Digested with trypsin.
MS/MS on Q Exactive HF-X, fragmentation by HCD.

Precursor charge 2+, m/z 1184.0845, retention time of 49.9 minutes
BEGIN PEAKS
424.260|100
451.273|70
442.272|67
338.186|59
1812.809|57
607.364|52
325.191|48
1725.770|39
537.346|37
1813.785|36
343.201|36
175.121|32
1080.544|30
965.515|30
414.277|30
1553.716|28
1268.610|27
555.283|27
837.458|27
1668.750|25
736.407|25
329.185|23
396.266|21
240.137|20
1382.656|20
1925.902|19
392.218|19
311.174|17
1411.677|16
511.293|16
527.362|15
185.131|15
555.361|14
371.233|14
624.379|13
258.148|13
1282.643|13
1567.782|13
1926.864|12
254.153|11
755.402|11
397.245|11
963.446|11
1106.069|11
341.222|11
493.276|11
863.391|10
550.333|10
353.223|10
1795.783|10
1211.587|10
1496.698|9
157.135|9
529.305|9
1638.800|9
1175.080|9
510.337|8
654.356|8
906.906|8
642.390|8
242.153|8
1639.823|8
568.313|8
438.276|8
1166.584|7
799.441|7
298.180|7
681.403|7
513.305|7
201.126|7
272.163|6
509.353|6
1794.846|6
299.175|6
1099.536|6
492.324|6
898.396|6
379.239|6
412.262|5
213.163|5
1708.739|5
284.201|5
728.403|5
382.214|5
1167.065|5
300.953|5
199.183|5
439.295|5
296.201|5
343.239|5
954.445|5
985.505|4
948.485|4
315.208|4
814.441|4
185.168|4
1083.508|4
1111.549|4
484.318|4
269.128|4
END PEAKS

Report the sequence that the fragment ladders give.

Neutral mass 2366.154 Da (precursor m/z 1184.0845, 2+).

y series | from C-terminus | start H2O + H+ (19.018):
y1 175.121: +156.103 = R
y2 338.186: +163.065 = Y
y3 451.273: +113.087 = L/I
y ion 607.364: +156.091 = tentatively R, or G + V, order unknown
y ion 736.407: +129.043 = E
y ion 837.458: +101.051 = T
y ion 965.515: +128.057 = Q
y ion 1080.544: +115.029 = D
y ion 1211.587: +131.043 = M
y ion 1268.610: +57.023 = G
y ion 1382.656: +114.046 = N
y ion 1496.698: +114.042 = N
y ion 1553.716: +57.018 = G
y ion 1668.750: +115.034 = maybe D
y ion 1725.770: +57.020 = G
y ion 1812.809: +87.039 = S
y ion 1925.902: +113.093 = L/I
Going from the last y ion to the whole peptide (MH+): 441.26 = residues left unassigned

Beginning at a proton (1.007), read the b ions from the N-terminus:
b2 185.131: +184.124 = tentatively A + L/I, order unknown
b3 242.153: +57.022 = G
b4 343.201: +101.048 = T
b5 442.272: +99.071 = V
b6 555.361: +113.089 = L/I
b7 642.390: +87.029 = S
b9 814.441: +172.051 = tentatively D + G, order unknown
b11 985.505: +171.064 = tentatively G + N, order unknown

These singly charged ions give only part of the sequence: [184.124]GTVLSG[115.034]GNNGMDQTE[156.091]LYR. L = Leu or Ile.

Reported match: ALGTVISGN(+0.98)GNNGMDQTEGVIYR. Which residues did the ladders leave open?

184.124: AL, 184.121 by calculation
115.034: N(+0.98), 115.027 by calculation
156.091: GV, 156.090 by calculation
Its calculated mass is 2366.117 Da, and the precursor gives 2366.154.

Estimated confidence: very strong, 99%
Peak annotations: b5-H2O = 424.260, y3 = 451.273, b5 = 442.272, y2 = 338.186, y17 = 1812.809, y5 = 607.364, b4-H2O = 325.191, y16 = 1725.770, b6-H2O = 537.346, b4 = 343.201, y1 = 175.121, y9 = 1080.544, y8 = 965.515, a5 = 414.277, y14 = 1553.716, y11 = 1268.610, y7 = 837.458, y15 = 1668.750, y6 = 736.407, internal GTV-H2O = 240.137, y12 = 1382.656, y18 = 1925.902, a6 = 527.362, b2 = 185.131, b6 = 555.361, internal LGTV = 371.233, b7-H2O = 624.379, internal GTV = 258.148, internal LGT-H2O = 254.153, y18(2+) = 963.446, y16(2+) = 863.391, y17-NH3 = 1795.783, y10 = 1211.587, y13 = 1496.698, a2 = 157.135, prec-H2O(2+) = 1175.080, y17(2+) = 906.906, b7 = 642.390, b3 = 242.153, b8-H2O = 681.403, internal TV = 201.126, internal LGT = 272.163, y17-NH3(2+) = 898.396, internal VI = 213.163, y16-NH3 = 1708.739, y18-H2O(2+) = 954.445, b11 = 985.505, y8-NH3 = 948.485, a4 = 315.208, b9 = 814.441, internal VI-CO = 185.168, y21-NH3(2+) = 1083.508